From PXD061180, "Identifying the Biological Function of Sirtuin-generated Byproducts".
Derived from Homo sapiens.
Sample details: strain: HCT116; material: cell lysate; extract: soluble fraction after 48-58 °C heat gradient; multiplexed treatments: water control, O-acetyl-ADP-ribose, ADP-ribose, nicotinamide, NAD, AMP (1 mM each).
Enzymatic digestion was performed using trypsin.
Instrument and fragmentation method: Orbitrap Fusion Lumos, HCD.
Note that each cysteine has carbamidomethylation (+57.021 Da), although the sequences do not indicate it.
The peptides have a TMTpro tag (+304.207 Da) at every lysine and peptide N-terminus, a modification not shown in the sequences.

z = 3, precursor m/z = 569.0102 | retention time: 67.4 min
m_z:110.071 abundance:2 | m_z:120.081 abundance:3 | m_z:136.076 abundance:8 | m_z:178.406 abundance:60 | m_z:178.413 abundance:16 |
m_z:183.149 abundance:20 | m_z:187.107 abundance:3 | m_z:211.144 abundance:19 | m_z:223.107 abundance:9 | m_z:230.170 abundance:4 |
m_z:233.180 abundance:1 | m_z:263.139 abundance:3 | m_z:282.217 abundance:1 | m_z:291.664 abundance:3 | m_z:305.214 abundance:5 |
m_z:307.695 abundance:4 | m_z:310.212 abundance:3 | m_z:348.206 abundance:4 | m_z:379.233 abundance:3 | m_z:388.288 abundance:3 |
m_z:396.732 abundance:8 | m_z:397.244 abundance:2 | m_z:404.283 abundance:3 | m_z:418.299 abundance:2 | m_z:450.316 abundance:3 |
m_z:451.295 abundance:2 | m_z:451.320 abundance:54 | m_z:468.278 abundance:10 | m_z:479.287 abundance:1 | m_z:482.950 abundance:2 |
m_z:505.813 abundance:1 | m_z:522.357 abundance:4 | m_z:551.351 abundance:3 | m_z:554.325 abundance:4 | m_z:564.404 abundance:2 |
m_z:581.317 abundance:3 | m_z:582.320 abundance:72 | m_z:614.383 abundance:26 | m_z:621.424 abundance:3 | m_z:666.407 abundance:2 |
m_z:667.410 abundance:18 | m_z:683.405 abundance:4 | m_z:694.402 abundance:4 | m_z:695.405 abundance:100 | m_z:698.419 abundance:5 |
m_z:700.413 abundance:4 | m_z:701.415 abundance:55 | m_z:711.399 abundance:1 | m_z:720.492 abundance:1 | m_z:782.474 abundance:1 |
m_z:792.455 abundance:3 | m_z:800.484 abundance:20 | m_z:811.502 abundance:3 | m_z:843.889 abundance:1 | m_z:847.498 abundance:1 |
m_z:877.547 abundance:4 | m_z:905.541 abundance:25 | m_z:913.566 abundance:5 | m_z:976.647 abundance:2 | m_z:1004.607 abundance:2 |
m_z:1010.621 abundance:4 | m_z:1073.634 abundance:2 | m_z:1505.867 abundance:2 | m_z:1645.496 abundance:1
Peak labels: 451.320 -> y1 +K, 614.383 -> y2 +Y, 307.695 -> y2++, 701.415 -> y3 +S, 800.484 -> y4 +V, 913.566 -> y5 +L, 1010.621 -> y6 +P, 505.813 -> y6++, 468.278 -> b1 +Y, 582.320 -> b2 +N, 695.405 -> b3 +I, 792.455 -> b4 +P, 905.541 -> b5 +L, 1004.607 -> b6 +V, 683.405 -> y3-H2O, 782.474 -> y4-H2O, 1073.634 -> b7-H2O, 554.325 -> a2, 667.410 -> a3, 877.547 -> a5, 183.149 -> internal IP-CO, 187.107 -> internal VS, 211.144 -> internal IP, 310.212 -> internal PLV, 397.244 -> internal PLVS, 136.076 -> Imm-Y, 305.214 -> cleaved tag
Sequence: YNIPLVSYK
Posterior probability: 0.99
Modified residues: only the fixed ones | Formula: C69[13C]14H131N13[15N]4O20 | Error: -1.2 ppm | Backbone bonds with an ion: 8 of 8 | From protein: SNF-related serine/threonine-protein kinase (SNRK, Q9NRH2) | Location: 280-288